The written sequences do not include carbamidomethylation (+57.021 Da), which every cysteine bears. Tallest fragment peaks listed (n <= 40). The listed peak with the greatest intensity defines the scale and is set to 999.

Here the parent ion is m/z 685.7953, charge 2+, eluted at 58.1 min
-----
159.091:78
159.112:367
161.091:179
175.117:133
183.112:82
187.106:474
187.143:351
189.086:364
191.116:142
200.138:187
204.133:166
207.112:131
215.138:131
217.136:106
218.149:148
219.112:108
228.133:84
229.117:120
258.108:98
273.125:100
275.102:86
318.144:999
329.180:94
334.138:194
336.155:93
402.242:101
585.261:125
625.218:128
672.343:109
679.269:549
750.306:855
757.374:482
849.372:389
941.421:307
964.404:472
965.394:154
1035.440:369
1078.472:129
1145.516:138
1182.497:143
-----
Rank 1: TSFADVAGCDEAK
Posterior probability: 0.99
Other possibilities: none found
Molecular formula: C56H87N15O23S; Monoisotopic mass: 1369.5820 Da; Precursor mass error: -4.3 ppm; Observed mass: 1369.576 Da
Marked peaks:
-----
159.091:78 [unassigned]
159.112:367 [unassigned]
161.091:179 [a2]
175.117:133 [unassigned]
183.112:82 [unassigned]
187.106:474 [unassigned]
187.143:351 [unassigned]
189.086:364 [b2]
191.116:142 [FA-CO internal]
200.138:187 [y2-H2O]
204.133:166 [unassigned]
207.112:131 [unassigned]
215.138:131 [unassigned]
217.136:106 [unassigned]
218.149:148 [y2]
219.112:108 [FA internal]
228.133:84 [VAG internal]
229.117:120 [unassigned]
258.108:98 [unassigned]
273.125:100 [unassigned]
275.102:86 [unassigned]
318.144:999 [b3-H2O]
329.180:94 [y3-H2O]
334.138:194 [FAD internal]
336.155:93 [b3]
402.242:101 [unassigned]
585.261:125 [unassigned]
625.218:128 [unassigned]
672.343:109 [unassigned]
679.269:549 [y6]
750.306:855 [y7]
757.374:482 [unassigned]
849.372:389 [y8]
941.421:307 [unassigned]
964.404:472 [y9]
965.394:154 [unassigned]
1035.440:369 [y10]
1078.472:129 [unassigned]
1145.516:138 [unassigned]
1182.497:143 [y11]
-----

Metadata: The digesting enzyme was trypsin. The data come from Q Exactive.